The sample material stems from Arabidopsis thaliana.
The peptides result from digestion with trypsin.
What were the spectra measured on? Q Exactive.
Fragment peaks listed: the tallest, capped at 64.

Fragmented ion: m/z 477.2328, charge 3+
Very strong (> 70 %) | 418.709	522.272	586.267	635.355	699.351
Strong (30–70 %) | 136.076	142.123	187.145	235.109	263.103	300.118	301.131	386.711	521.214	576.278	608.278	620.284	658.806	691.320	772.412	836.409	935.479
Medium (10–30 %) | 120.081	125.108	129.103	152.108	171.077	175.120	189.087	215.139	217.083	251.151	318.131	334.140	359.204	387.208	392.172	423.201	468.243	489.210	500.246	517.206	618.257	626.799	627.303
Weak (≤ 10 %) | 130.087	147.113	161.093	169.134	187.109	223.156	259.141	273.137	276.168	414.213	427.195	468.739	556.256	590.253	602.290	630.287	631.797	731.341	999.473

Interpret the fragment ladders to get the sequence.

With a charge of 3+, the precursor at m/z 477.2328 amounts to 1428.677 Da as a neutral molecule.

From the C-terminus, the y series, with water plus one proton (19.018) as its origin:
y1 175.120: +156.102 = R
y2 276.168: +101.048 = T
y3 423.201: +147.033 = M(+15.99)
y4 586.267: +163.066 = Y
y5 699.351: +113.084 = L/I
y6 836.409: +137.058 = H
y7 999.473: +163.064 = Y
MH+ exceeds the last y ion by 430.21, corresponding to a gap, left open

b-ion series, N-terminus onward, starting at 1.007 (a proton):
b2 215.139: +214.132 = tentatively L/I + T, order unknown
b? 731.341: +516.202 = a gap, left open

From b 215.139, y 999.473 and the neutral mass: 216.08 = tentatively D + T, or E + S, order unknown

Reading, N- to C-terminus: [gap 214.132][gap 216.08]YHLYM(+15.99)TR (unresolved stretches are given as masses). Mass does not tell L from I, so L stands for either.

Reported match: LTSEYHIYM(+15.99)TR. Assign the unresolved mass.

LT accounts for the 214.132 gap (calc. 214.132).
SE accounts for the 216.08 gap (calc. 216.075).
Peptide mass: 1428.671 Da (calculated).

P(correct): 99%
Marked peaks:
y1+	175.120
y2+	276.168
y3+	423.201
y4+	586.267
y5+	699.351
y6+	836.409
y6++	418.709
y7+	999.473
y7++	500.246
y9++	608.278
y10++	658.806
b2+	215.139
b6+	731.341
y2-NH3+	259.141
y3-CH4SO+	359.204
y4-CH4SO+	522.272
y5-CH4SO+	635.355
y6-CH4SO+	772.412
y6-CH4SO++	386.711
y7-CH4SO+	935.479
y7-CH4SO++	468.243
y8-NH3++	556.256
y9-CH4SO++	576.278
y10-CH4SO++	626.799
a2+	187.145
internal TSE-H2O	300.118
internal TSE	318.131
internal YHI	414.213
internal SEYH	517.206
immonium Y	136.076
y10-CH4SO++ isotope	627.303